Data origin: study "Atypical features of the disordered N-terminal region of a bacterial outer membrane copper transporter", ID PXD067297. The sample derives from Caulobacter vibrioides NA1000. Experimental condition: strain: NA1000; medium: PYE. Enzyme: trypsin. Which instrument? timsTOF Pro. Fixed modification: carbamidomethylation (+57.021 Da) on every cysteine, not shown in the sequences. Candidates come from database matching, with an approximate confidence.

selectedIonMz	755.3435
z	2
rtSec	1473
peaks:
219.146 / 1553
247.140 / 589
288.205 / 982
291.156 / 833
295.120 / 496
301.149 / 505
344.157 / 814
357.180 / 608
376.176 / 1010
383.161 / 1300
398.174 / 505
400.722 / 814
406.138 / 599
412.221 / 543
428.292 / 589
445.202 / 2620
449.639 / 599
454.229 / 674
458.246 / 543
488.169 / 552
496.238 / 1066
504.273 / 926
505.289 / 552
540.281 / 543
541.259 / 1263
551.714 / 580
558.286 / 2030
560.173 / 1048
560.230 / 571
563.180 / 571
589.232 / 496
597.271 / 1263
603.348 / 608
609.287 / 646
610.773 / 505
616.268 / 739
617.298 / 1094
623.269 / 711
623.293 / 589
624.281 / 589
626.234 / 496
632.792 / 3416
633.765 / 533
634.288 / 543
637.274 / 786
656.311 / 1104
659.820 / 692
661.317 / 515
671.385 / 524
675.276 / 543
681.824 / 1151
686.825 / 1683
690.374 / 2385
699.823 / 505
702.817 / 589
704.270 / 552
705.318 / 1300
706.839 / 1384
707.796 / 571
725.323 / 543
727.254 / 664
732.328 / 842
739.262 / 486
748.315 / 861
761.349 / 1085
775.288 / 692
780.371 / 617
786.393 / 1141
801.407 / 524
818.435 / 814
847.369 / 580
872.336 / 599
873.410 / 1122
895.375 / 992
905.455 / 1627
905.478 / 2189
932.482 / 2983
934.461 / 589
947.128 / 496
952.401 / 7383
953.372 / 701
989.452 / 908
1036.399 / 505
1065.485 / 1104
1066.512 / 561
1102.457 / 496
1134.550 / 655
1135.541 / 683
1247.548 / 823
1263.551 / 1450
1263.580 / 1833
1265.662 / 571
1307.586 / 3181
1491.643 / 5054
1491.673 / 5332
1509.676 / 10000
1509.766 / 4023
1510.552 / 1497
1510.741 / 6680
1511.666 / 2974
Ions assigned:
y4: 454.229
y5: 617.298
y7: 895.375
y8: 952.401
y9: 1065.485
y10^2: 597.271
y11: 1307.586
b4: 445.202
b5: 558.286
b5-H2O: 540.281
b5-NH3: 541.259
b7-NH3: 761.349
prec: 1509.676
Proposed sequence: TTNQLGYDYYGSK, confident
PTMs: none; Formula: C67H96N16O24; Calculated mass: 1508.6783 Da; Precursor error: -3.9 ppm; Share of listed intensity explained: 26%; Bond coverage: 7 of 12; Source protein: TonB-dependent receptor (CCNA_00170, A0A0H3C649); Protein's organism: Caulobacter vibrioides; Precursor neutral mass: 1508.672 Da; Cleavage: one end was not made by the enzyme